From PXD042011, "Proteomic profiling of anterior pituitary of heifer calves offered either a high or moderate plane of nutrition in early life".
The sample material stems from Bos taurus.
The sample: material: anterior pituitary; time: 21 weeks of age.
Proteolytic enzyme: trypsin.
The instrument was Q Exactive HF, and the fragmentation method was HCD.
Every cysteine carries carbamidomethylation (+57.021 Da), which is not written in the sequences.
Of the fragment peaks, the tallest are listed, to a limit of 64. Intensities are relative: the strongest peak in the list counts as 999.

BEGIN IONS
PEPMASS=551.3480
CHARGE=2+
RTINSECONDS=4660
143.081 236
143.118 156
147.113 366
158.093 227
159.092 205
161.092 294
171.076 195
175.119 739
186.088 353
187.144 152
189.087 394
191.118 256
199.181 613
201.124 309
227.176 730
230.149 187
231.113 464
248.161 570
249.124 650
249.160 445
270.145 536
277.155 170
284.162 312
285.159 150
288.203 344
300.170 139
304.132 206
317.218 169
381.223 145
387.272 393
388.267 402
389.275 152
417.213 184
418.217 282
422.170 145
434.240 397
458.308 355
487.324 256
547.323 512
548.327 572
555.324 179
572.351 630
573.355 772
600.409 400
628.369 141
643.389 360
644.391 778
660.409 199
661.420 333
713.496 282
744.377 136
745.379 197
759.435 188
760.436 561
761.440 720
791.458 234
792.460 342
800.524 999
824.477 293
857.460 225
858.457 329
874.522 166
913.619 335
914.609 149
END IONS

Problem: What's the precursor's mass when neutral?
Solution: 1100.681 Da, from (m/z − 1.00728) × 2.

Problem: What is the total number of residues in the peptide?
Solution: Its length is 11 residues.

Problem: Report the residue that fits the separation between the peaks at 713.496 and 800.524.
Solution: The gap equals 87.028 and corresponds to serine (S), which has a residue mass of 87.032.

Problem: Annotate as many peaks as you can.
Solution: y1 at 147.113; y3 at 317.218; y5 at 487.324; y6 at 600.409; y7 at 713.496; y8 at 800.524; b2 at 189.087; b2-H2O at 171.076; b3-H2O at 284.162; a2 at 161.092

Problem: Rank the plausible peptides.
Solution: STISLLVAGLK
How sure: confident

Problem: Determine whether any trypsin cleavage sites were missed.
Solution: Missed cleavages: none.